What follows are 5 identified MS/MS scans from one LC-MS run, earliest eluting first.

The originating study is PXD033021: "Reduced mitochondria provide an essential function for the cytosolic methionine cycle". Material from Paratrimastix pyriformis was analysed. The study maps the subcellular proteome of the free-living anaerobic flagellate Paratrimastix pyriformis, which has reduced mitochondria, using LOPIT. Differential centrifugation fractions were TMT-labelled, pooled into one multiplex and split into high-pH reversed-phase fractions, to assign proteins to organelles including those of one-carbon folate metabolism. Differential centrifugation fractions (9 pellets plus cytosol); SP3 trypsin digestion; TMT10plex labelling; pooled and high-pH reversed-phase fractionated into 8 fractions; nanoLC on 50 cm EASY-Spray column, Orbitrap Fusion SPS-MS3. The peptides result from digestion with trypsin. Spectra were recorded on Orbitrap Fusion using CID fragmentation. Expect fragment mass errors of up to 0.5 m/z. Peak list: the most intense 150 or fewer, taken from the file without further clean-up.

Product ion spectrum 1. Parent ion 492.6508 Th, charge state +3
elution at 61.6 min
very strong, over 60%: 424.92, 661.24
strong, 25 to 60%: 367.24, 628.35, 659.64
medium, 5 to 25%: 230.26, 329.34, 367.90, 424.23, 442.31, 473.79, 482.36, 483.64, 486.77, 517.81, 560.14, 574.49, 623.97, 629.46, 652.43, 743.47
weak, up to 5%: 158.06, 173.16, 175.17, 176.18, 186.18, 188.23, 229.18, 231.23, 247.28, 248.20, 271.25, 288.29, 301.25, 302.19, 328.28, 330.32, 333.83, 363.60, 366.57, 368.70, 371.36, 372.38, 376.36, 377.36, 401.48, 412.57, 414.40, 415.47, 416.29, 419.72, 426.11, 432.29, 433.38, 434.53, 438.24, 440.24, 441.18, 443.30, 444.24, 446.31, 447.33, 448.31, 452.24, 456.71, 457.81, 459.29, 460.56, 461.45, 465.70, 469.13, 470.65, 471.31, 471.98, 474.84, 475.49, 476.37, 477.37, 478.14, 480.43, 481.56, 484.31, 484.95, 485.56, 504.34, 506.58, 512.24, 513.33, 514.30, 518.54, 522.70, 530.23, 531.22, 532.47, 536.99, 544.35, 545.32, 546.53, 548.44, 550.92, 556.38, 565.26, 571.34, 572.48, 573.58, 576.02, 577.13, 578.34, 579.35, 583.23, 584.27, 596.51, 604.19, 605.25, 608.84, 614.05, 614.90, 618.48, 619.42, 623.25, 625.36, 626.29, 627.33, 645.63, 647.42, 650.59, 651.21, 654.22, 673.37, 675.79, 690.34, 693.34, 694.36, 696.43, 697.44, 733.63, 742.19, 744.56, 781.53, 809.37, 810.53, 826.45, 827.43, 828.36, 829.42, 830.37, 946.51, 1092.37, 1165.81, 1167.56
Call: [+229.1629]-VIAN[+0.9840]DK[+229.1629]K[+229.1629] (prob. 99%)
Mass error: -1.5 ppm
Intensity explained: 44%
Observed mass: 1474.931 Da
Identified fragments: [(301.25, "a1"), (329.34, "b1"), (367.24, "y2++"), (376.36, "y1"), (377.36, "y1 isotope"), (424.92, "y3++"), (442.31, "b2"), (443.30, "b2 isotope"), (482.36, "y4++"), (513.33, "b3"), (514.30, "b3 isotope"), (517.81, "y5++"), (550.92, "b6++"), (574.49, "y6++"), (628.35, "b4"), (629.46, "b4 isotope"), (743.47, "b5"), (744.56, "b5 isotope")]

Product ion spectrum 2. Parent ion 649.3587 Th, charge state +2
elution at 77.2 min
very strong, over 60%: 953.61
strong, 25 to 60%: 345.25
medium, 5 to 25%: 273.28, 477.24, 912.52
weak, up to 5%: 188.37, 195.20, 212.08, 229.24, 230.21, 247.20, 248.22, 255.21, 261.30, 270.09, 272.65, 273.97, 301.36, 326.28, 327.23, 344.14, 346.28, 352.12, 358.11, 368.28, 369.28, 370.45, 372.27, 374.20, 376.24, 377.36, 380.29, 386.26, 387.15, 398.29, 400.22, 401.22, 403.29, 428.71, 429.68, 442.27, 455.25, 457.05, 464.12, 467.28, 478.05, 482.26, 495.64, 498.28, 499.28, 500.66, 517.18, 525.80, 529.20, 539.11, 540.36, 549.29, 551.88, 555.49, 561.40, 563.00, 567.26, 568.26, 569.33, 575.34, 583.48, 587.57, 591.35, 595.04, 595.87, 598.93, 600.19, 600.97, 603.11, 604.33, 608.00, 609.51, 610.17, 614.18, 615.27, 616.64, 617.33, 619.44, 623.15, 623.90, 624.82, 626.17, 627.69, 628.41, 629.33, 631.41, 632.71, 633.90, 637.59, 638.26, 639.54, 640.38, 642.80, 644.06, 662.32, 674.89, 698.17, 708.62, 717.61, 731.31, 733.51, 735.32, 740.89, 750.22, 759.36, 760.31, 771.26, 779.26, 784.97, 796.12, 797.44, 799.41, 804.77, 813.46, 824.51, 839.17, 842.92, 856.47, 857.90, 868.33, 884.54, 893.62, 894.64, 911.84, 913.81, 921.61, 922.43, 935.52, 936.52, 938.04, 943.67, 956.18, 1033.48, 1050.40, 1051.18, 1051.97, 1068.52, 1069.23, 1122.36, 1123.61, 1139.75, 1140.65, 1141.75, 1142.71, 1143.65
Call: [+229.1629]-DPPPYLPGGR (prob. 99%)
Mass error: -0.1 ppm
Intensity explained: 74%
Observed mass: 1296.703 Da
Identified fragments: [(345.25, "b1"), (369.28, "y4-NH3"), (370.45, "y4-NH3 isotope"), (386.26, "y4"), (387.15, "y4 isotope"), (428.71, "y8++"), (477.24, "y9++"), (640.38, "parent-H2O++"), (759.36, "y7"), (760.31, "y7 isotope"), (799.41, "b5"), (856.47, "y8"), (912.52, "b6"), (953.61, "y9")]

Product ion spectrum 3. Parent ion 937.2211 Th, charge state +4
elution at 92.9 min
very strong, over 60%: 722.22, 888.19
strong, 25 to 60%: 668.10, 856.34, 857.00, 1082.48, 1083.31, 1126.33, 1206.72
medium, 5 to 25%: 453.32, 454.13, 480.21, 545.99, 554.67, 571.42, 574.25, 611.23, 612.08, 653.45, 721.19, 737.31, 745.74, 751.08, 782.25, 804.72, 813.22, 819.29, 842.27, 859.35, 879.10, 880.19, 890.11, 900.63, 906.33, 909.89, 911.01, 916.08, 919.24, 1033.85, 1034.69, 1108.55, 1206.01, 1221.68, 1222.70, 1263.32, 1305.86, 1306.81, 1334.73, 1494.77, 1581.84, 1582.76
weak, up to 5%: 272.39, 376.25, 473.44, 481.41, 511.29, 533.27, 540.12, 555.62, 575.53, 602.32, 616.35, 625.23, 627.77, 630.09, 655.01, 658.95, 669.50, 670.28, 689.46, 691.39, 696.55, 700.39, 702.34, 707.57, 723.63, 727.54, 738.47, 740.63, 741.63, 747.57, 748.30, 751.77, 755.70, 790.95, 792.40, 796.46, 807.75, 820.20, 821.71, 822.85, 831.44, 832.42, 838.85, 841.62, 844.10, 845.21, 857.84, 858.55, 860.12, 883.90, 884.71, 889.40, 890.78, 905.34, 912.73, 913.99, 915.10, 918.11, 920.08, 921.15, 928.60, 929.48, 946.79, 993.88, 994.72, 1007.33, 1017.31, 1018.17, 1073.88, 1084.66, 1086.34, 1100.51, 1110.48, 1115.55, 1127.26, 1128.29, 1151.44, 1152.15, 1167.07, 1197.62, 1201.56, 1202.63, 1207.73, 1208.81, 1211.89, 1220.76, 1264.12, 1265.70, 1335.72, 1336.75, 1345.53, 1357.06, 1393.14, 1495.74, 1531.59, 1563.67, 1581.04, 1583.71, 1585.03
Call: [+229.1629]-SYPNQSSDIIC[+57.0215]SPPEEPPPDPNK[+229.1629]PAPAEPR isolated at M+1 (prob. 99%)
Intensity explained: 42%
Observed mass: 3744.855 Da (M+1 peak)
Identified fragments: [(480.21, "b2"), (481.41, "b2 isotope"), (653.45, "y10++"), (668.10, "b10++"), (691.39, "b4"), (722.22, "y18+++"), (737.31, "y7"), (738.47, "y7 isotope"), (804.72, "y20+++"), (819.29, "b5"), (820.20, "b5 isotope"), (842.27, "y21+++"), (856.34, "y14++"), (1033.85, "y17++"), (1082.48, "y18++"), (1108.55, "b8"), (1126.33, "y19++"), (1206.01, "y20++"), (1221.68, "b9"), (1222.70, "b9 isotope"), (1305.86, "y10"), (1306.81, "y10 isotope"), (1334.73, "b10"), (1335.72, "b10 isotope"), (1494.77, "b11"), (1495.74, "b11 isotope"), (1581.84, "b12"), (1582.76, "b12 isotope")]

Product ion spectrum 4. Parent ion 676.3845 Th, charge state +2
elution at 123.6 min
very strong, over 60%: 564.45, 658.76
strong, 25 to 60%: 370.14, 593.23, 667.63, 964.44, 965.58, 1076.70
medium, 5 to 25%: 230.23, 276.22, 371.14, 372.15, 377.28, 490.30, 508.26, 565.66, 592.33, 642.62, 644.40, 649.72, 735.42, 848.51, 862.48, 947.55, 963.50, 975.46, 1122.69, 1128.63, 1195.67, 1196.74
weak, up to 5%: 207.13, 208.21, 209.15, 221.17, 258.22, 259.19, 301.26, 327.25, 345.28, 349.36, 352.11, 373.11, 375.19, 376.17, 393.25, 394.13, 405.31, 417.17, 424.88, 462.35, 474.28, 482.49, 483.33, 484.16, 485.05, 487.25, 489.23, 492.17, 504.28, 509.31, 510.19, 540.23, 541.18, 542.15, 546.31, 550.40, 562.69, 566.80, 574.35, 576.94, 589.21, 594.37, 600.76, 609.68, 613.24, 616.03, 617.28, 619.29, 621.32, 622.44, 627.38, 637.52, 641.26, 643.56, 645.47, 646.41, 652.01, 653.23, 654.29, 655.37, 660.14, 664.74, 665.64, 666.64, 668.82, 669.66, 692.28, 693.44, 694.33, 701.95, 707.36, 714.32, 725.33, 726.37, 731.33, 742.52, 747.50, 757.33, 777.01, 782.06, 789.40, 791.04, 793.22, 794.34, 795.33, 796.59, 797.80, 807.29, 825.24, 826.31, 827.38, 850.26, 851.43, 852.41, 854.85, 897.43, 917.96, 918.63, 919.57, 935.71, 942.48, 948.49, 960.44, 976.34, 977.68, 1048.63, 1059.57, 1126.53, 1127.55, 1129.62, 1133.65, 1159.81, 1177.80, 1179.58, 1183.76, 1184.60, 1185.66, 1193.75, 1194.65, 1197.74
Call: [+229.1629]-FIMNLVQ[+0.9840]TR (prob. 99%)
Mass error: +0.9 ppm
Intensity explained: 27%
Observed mass: 1350.754 Da
Identified fragments: [(259.19, "y2-NH3"), (276.22, "y2"), (349.36, "a1"), (377.28, "b1"), (490.30, "b2"), (593.23, "a3"), (617.28, "y5"), (621.32, "b3"), (622.44, "b3 isotope"), (667.63, "parent-H2O++"), (731.33, "y6"), (735.42, "b4"), (848.51, "b5"), (862.48, "y7"), (947.55, "b6"), (948.49, "b6 isotope"), (975.46, "y8"), (976.34, "y8 isotope"), (1048.63, "a7"), (1076.70, "b7"), (1177.80, "b8")]

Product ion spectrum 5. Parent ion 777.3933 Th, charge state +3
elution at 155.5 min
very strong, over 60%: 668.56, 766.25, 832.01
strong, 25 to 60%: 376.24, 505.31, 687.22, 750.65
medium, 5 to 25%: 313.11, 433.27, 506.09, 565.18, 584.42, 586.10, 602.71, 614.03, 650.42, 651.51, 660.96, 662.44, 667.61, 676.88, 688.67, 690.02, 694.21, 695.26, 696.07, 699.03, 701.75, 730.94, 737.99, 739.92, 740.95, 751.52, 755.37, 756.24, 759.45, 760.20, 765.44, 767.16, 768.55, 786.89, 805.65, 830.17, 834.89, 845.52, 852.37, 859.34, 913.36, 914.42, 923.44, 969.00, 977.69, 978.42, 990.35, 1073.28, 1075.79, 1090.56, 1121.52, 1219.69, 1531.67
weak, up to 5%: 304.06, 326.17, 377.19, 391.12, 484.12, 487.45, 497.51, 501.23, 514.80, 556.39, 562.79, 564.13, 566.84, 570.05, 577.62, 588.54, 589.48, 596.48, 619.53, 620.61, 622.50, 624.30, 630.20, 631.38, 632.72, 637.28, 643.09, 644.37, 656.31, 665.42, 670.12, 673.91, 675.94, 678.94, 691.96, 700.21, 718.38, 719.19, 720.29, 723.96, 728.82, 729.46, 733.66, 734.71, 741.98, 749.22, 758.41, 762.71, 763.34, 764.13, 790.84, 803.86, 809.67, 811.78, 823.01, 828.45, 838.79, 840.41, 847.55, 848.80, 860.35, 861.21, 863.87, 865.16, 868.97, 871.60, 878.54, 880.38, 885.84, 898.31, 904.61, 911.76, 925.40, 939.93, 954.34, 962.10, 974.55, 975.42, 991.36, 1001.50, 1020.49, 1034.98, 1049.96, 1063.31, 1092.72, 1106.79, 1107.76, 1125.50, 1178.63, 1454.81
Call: TGENVEEAFLETASAIYEK[+229.1629] (prob. 99%)
Mass error: +2.2 ppm
Intensity explained: 42%
Observed mass: 2329.158 Da
Identified fragments: [(376.24, "y1"), (377.19, "y1 isotope"), (501.23, "b5"), (505.31, "y2"), (650.42, "y3-H2O"), (660.96, "b12++"), (668.56, "y3"), (687.22, "b13-H2O++"), (730.94, "b14-H2O++"), (739.92, "b14++"), (759.45, "b7"), (766.25, "b15-H2O++"), (832.01, "b16++"), (913.36, "b17++"), (977.69, "b9"), (1090.56, "b10"), (1219.69, "b11")]